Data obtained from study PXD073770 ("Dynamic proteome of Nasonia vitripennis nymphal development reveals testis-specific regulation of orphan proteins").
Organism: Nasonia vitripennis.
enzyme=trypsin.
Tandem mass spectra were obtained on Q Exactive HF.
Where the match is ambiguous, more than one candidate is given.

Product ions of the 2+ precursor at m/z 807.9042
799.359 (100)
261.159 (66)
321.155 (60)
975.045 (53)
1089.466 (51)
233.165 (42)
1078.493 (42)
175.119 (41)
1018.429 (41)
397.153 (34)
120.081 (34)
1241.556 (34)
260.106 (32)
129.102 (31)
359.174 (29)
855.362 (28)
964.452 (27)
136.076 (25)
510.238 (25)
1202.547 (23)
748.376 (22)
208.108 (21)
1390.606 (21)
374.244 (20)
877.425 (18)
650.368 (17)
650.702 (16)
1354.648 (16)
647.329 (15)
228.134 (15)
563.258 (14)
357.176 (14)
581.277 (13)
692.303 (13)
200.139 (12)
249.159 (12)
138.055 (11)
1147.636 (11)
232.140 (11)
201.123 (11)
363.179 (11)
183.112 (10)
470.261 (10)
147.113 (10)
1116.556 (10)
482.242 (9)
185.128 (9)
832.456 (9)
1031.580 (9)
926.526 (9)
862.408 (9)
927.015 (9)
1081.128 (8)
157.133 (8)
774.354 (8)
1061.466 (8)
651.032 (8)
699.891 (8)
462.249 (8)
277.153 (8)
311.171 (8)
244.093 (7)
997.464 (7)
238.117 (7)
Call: LFLYNSETGQVMGR
P(correct): 99%
Molecular formula: C71H111N19O22S
Error: +4.1 ppm
Matched intensity: 35%
Cleavages seen: 11 of 13
Source protein: Sodium/potassium-transporting ATPase subunit beta-2 (100120521, A0A7M7G561)
Order taken from the database: L1-F2, G9-Q10
Assigned peaks: 261.16 -> b2 | 233.17 -> a2 | 1078.49 -> y10 | 175.12 -> y1 | 120.08 -> imm(F) | 1241.56 -> y11 | 359.17 -> int. QVM | 964.45 -> y9 | 136.08 -> imm(Y) | 748.38 -> y7 | 374.24 -> b3 | 877.43 -> y8 | 1354.65 -> y12 | 647.33 -> y6 | 232.14 -> y2 | 363.18 -> y3 | 1061.47 -> y10-NH3 | 462.25 -> y4